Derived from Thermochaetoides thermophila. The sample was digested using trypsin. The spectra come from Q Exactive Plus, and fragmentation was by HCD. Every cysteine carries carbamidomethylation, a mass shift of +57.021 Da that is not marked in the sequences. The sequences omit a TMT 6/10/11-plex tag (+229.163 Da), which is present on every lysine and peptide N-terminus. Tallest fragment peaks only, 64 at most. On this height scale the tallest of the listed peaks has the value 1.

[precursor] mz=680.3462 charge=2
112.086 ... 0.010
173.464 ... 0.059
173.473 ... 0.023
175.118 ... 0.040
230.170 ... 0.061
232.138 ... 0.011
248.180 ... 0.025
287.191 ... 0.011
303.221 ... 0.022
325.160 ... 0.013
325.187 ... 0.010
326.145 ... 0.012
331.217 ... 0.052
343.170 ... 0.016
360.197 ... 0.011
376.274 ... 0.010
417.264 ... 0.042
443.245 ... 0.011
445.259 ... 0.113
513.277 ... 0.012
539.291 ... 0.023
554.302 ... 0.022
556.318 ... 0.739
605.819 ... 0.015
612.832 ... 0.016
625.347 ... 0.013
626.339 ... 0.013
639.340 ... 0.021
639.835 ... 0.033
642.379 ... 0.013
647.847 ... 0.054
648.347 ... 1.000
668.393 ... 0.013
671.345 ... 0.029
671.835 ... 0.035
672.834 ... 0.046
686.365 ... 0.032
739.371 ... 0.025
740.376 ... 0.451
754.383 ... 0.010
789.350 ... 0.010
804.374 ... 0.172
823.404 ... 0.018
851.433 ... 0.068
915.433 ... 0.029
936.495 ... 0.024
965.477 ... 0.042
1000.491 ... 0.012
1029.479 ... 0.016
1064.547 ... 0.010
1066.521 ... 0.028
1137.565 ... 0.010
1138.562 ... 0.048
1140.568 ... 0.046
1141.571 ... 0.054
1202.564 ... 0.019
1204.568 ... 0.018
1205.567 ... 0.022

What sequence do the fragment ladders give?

The precursor ion (m/z 680.3462, charge 2+) has a neutral mass of 1358.678 Da.

y ladder (C-terminus first), start = water + proton (19.018):
y1 175.118: +156.100 = R
y2 232.138: +57.020 = G
y3 360.197: +128.059 = Q
y5 556.318: +196.121 = a gap, perhaps P + V
y6 671.345: +115.027 = D
y8 915.433: +244.088 = a gap, perhaps D + E, or M(+15.99) + P
y9 1029.479: +114.046 = N
Gap between the last y ion and the whole peptide (MH+): 330.21 = T with the terminal +229.16

From a start of one proton (1.007), the b ions read from the N-terminal end:
b1 331.217: +330.210 = T with the terminal +229.16
b2 445.259: +114.042 = N
b ion 804.374: +359.115 = a gap, not read here
b ion 1000.491: +196.117 = a gap, perhaps P + V
What remains between the final b ion and the whole peptide (MH+, less water)? 341.18 = a gap, not read here

These singly charged ions give only part of the sequence: TN[244.088 Da]D[196.117 Da]QGR.

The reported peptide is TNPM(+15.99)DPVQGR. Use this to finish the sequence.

PM(+15.99) weighs 244.088, for the gap of 244.088.
PV weighs 196.121, for the gap of 196.117.
The peptide's calculated mass is 1358.682 Da.

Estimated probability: 0.99
Identified fragments:
112.086 → immonium R-NH3
175.118 → y1
230.170 → whole tag
232.138 → y2
303.221 → a1
325.187 → internal PVQ
331.217 → b1
343.170 → y3-NH3
360.197 → y3
417.264 → a2
445.259 → b2
539.291 → y5-NH3
556.318 → y5
625.347 → b4-CH4SO
648.347 → precursor-CH4SO++
671.345 → y6
671.835 → precursor-NH3++
740.376 → b5-CH4SO
754.383 → y7-CH4SO
804.374 → b5
851.433 → y8-CH4SO
915.433 → y8
936.495 → b7-CH4SO
965.477 → y9-CH4SO
1000.491 → b7
1029.479 → y9
1064.547 → b8-CH4SO